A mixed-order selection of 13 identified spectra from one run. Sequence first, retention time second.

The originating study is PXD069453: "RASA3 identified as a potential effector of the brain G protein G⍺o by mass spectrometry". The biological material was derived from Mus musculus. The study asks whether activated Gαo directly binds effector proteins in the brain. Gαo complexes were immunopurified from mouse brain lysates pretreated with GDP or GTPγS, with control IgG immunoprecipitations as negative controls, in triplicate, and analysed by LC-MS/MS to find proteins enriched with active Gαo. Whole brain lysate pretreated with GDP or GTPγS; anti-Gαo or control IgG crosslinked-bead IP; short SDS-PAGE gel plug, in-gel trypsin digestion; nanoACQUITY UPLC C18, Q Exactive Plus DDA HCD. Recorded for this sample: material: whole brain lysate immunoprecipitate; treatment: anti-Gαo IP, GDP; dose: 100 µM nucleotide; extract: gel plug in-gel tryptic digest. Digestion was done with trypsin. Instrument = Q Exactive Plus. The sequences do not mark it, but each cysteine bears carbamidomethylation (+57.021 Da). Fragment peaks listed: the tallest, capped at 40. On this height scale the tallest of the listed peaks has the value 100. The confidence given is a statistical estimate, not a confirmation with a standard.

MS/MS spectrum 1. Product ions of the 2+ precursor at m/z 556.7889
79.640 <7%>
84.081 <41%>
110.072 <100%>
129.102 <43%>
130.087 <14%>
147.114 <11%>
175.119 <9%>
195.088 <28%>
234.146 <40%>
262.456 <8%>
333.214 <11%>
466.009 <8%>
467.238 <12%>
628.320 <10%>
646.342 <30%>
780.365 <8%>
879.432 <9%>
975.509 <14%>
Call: HGGSKPTDVSK
Confidence: 99%
Ion assignments: imm(H) at 110.072; y1-H2O at 129.102; imm(K-NH3) at 84.081; y2 at 234.146; y6 at 646.342; b2 at 195.088; y1-NH3 at 130.087; y10 at 975.509; b5 at 467.238; y1 at 147.114; y3 at 333.214; b9 at 879.432; b8 at 780.365
RT (min): 16.4

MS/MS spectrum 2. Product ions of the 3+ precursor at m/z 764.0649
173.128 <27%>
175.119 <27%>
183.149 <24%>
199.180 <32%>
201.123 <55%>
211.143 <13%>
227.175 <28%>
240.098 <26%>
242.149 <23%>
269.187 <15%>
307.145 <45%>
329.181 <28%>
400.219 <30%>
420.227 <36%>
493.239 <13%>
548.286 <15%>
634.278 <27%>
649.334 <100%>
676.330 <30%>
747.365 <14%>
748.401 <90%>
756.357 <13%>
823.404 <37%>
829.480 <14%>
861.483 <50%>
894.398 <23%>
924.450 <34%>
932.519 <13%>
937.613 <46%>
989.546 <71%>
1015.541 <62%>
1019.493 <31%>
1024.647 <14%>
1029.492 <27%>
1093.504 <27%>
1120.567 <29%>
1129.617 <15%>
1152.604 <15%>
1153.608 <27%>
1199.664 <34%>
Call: KMSSELFTLTYGALVTQLCK
Confidence: 99%
Ion assignments: y5 at 649.334; y6 at 748.401; y9 at 989.546; VT internal at 201.123; y7 at 861.483; y2 at 307.145; b7 at 823.404; y3 at 420.227; b8 at 924.450; b6 at 676.330; b10-H2O at 1120.567; VTQ internal at 329.181; VT-CO internal at 173.128; QL internal at 242.149; y4 at 548.286; y10 at 1152.604; y8 at 932.519
RT (min): 159.8

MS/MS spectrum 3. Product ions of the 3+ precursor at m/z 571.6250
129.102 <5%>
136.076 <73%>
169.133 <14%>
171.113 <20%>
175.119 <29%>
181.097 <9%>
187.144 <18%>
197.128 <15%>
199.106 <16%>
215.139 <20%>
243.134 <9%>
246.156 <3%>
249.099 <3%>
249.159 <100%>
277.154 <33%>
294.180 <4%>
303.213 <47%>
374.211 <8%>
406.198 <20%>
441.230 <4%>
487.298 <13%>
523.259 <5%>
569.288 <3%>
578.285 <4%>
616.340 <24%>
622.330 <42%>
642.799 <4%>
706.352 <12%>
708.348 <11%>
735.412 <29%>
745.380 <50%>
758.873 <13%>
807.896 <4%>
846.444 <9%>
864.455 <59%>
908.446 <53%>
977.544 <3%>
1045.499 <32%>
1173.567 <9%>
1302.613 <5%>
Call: VPTLEQHYEELQAR
Confidence: 99%
Ion assignments: imm(Y) at 136.076; y7 at 908.446; y6 at 745.380; y8 at 1045.499; y1 at 175.119; y5 at 616.340; PT-CO internal at 171.113; TL internal at 215.139; TL-CO internal at 187.144; PT internal at 199.106; b2 at 197.128; a2 at 169.133; y4 at 487.298; y12++ at 758.873; PTLEQH internal at 706.352; y11++ at 708.348; LE internal at 243.134; y9 at 1173.567; PT-H2O internal at 181.097; y3 at 374.211; y10 at 1302.613; y8++ at 523.259; y10-H2O++ at 642.799; y9-H2O++ at 578.285; y2 at 246.156
Likely also present: YIEIGFDKR [z=2] - b2 at 277.154; y2 at 303.213; b3 at 406.198; y5 at 622.330; y6 at 735.412; y7 at 864.455; y8 at 977.544
RT (min): 83.9

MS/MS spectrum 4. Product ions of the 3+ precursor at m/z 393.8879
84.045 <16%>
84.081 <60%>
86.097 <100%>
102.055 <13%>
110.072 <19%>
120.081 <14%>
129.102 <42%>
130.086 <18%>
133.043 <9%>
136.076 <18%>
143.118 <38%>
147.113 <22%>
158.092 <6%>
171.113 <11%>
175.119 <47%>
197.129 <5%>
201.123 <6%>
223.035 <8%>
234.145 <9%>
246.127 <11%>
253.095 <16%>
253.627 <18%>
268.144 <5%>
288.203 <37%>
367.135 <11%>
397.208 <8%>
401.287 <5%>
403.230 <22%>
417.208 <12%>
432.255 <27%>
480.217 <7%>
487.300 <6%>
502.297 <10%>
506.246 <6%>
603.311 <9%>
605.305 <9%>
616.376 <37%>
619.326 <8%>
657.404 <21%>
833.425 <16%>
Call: HRPDLVDLSK
Confidence: 99%
Ion assignments: imm(L/I) at 86.097; imm(K-NH3) at 84.081; y1-H2O at 129.102; y1 at 147.113; imm(H) at 110.072; b4++ at 253.627; y1-NH3 at 130.086; b7 at 833.425; y2 at 234.145; b5 at 619.326; b4 at 506.246
RT (min): 57.5

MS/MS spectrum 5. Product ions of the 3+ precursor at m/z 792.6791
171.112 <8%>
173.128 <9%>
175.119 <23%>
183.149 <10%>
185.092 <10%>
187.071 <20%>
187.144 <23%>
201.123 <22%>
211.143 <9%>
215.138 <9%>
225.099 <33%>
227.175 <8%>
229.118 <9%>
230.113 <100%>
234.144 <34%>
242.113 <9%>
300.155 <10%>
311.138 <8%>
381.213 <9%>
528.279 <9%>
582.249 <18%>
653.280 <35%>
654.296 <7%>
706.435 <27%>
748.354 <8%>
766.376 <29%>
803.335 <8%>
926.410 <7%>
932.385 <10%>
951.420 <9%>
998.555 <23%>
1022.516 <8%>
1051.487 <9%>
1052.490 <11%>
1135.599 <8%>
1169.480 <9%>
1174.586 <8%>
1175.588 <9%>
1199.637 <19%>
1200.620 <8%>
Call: HSDLEALCQDFKECDFFSK
Confidence: 99%
Ion assignments: b6 at 653.280; y2 at 234.144; b2 at 225.099; b7 at 766.376; b5 at 582.249; y7 at 932.385; y4 at 528.279; b10 at 1169.480; y3 at 381.213; y6 at 803.335; b7-H2O at 748.354; b8 at 926.410
RT (min): 138.9

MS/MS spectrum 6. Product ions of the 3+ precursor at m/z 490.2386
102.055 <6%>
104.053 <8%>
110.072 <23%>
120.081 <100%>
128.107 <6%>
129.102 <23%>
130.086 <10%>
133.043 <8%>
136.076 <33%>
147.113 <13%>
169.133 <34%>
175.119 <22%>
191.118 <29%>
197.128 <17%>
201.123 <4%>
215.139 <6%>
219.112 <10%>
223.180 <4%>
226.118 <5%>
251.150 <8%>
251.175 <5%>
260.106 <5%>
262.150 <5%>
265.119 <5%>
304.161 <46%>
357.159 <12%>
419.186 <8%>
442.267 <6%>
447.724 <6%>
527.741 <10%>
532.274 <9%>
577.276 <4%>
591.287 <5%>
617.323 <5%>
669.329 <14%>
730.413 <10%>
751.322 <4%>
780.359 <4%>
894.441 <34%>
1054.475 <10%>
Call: FAPVCPQHLDER
Confidence: 99%
Ion assignments: imm(F) at 120.081; y2 at 304.161; PV-CO internal at 169.133; y7 at 894.441; a2 at 191.118; imm(H) at 110.072; y1 at 175.119; PV internal at 197.128; y5 at 669.329; PVC internal at 357.159; y8 at 1054.475; y8++ at 527.741; b2 at 219.112; y4 at 532.274; HL internal at 251.150; imm(C(cam)) at 133.043; y3 at 419.186; imm(E) at 102.055; y7++ at 447.724; PQHLD internal at 591.287; PQ internal at 226.118; VC internal at 260.106; y9++ at 577.276; y6-NH3 at 780.359
RT (min): 69.8

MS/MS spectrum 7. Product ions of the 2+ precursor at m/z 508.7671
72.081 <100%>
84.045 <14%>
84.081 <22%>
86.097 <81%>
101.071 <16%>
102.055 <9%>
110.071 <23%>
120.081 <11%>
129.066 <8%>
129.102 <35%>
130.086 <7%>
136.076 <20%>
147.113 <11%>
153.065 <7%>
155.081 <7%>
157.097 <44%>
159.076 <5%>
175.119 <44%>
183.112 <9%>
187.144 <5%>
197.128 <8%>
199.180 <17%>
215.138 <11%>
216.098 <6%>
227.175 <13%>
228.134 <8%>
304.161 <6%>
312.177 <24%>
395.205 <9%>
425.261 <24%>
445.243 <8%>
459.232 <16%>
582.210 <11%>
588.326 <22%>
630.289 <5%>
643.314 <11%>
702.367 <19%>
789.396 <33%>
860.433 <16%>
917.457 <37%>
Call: VGASNYLHR
Confidence: 99%
Ion assignments: imm(V) at 72.081; imm(L/I) at 86.097; b2 at 157.097; y1 at 175.119; y8 at 917.457; a2 at 129.102; y6 at 789.396; y2 at 312.177; y3 at 425.261; imm(H) at 110.071; y4 at 588.326; imm(Y) at 136.076; y5 at 702.367; GA-CO internal at 101.071; y7 at 860.433; y8++ at 459.232; y6++ at 395.205; GA internal at 129.066; b3 at 228.134; GAS internal at 216.098; AS internal at 159.076
RT (min): 46.6

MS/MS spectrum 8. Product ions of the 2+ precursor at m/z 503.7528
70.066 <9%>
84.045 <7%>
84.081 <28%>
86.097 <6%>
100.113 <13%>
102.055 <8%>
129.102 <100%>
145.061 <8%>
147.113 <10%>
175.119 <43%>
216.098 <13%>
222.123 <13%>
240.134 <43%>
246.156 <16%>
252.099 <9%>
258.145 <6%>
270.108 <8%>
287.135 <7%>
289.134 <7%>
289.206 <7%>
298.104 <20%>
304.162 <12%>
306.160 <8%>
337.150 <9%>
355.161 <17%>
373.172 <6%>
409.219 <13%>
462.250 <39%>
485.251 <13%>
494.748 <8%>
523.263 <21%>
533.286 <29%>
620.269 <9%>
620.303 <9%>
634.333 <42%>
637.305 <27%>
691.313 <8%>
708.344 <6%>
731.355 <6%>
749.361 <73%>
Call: EKDTAGVMR
Confidence: 99%
Ion assignments: y7 at 749.361; y1 at 175.119; b2-H2O at 240.134; y6 at 634.333; y4 at 462.250; y5 at 533.286; imm(K-NH3) at 84.081; b3-H2O at 355.161; p-H2O++ at 494.748; y2 at 306.160; a1 at 102.055; imm(E-H2O) at 84.045; y2-NH3 at 289.134; b3 at 373.172; y7-H2O at 731.355; b2 at 258.145
RT (min): 28.4

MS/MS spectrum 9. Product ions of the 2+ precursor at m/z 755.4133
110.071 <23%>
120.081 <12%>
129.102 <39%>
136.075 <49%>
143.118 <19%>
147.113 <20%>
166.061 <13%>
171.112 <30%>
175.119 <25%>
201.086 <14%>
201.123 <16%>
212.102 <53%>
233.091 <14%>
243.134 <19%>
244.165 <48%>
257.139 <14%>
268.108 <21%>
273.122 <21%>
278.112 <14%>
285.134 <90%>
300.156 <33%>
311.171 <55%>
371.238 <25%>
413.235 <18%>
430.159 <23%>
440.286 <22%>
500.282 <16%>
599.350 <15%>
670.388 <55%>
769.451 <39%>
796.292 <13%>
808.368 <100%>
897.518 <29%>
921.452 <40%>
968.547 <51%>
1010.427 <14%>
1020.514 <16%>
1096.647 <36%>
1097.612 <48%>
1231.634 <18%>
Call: VAELEAQVAVEPVR
Confidence: 90%
Ion assignments: y6 at 670.388; y9 at 968.547; y10 at 1097.612; y7 at 769.451; b3 at 300.156; b2 at 171.112; y8 at 897.518; y1 at 175.119; y3 at 371.238; a2 at 143.118; b4 at 413.235; y4 at 500.282; y5 at 599.350
RT (min): 93.8

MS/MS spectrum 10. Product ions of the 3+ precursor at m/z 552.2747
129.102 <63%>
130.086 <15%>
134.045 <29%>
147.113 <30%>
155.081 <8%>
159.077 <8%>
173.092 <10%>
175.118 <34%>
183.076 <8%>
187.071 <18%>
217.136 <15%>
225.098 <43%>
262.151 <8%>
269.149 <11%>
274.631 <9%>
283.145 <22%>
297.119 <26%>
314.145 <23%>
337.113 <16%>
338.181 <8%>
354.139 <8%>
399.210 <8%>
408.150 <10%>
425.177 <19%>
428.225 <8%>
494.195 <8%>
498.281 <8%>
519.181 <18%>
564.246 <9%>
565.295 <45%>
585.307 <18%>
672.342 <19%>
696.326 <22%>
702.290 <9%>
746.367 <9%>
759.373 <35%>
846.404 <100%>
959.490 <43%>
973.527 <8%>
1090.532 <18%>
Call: KGGNAHMISSSSVHSR
Confidence: 99%
Ion assignments: y8 at 846.404; HS internal at 225.098; y9 at 959.490; y7 at 759.373; y1 at 175.118; b7 at 696.326; b6++ at 283.145; y6 at 672.342; y5 at 585.307; y10 at 1090.532; b6-NH3++ at 274.631; y3 at 399.210; y4 at 498.281; y2 at 262.151; b5 at 428.225
RT (min): 31.0

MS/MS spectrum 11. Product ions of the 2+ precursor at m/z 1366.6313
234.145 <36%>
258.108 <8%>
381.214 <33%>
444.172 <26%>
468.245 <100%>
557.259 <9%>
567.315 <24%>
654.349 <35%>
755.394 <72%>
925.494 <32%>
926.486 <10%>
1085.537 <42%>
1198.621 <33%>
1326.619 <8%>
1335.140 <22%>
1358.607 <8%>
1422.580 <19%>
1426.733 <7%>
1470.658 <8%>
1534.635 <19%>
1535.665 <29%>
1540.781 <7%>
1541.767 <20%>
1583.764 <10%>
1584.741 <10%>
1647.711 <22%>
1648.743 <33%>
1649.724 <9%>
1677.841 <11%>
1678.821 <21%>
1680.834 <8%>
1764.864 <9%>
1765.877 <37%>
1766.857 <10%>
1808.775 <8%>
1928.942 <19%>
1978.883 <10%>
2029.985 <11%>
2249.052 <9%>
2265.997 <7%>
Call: ADQELM(ox)TYSHDNIICGITSVSFSK
Confidence: 99%
Ion assignments: y4 at 468.245; y7 at 755.394; y10 at 1085.537; y2 at 234.145; y6 at 654.349; y3 at 381.214; y11 at 1198.621; y9 at 925.494; b4 at 444.172; y5 at 567.315; b14 at 1647.711; b13 at 1534.635; y15 at 1677.841; y16 at 1764.864; b5 at 557.259; b13-CH4SO at 1470.658; QE internal at 258.108; y14 at 1540.781
RT (min): 137.1

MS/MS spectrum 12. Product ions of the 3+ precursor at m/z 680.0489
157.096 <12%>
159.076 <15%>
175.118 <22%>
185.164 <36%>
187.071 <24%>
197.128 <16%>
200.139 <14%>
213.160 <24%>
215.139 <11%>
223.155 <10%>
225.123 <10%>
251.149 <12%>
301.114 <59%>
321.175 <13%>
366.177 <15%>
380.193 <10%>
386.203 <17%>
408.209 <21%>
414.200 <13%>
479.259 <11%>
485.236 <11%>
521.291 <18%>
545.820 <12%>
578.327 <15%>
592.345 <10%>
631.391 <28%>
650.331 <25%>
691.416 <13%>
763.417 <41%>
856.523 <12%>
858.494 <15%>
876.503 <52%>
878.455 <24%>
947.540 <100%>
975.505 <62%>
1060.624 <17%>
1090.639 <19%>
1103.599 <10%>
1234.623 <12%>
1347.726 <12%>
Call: IVVEHIIMKPSCPLFVR
Confidence: 99%
Ion assignments: y8 at 975.505; a2 at 185.164; y5 at 631.391; y7 at 878.455; b2 at 213.160; y1 at 175.118; VEH internal at 366.177; b5 at 578.327; b6 at 691.416; y11 at 1347.726; VEHI internal at 479.259; EHI internal at 380.193; y9 at 1103.599
RT (min): 121.7

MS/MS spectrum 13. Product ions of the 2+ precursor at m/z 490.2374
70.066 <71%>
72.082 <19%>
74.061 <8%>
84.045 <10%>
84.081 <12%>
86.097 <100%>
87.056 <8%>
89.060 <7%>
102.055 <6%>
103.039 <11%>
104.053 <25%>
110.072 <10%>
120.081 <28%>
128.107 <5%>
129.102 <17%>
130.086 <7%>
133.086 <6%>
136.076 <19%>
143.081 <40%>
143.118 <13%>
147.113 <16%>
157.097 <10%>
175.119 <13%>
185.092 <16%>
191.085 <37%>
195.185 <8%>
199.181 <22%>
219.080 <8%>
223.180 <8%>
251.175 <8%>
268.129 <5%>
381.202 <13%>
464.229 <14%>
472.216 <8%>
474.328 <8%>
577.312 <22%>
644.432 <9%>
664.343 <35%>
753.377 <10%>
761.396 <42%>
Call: SMPSLMTGR
Confidence: 99%
Ion assignments: imm(L/I) at 86.097; imm(P) at 70.066; y7 at 761.396; a2 at 191.085; y6 at 664.343; imm(M) at 104.053; y5 at 577.312; PS internal at 185.092; y4 at 464.229; y7++ at 381.202; y1 at 175.119; PS-CO internal at 157.097; imm(T) at 74.061; b2 at 219.080
RT (min): 78.8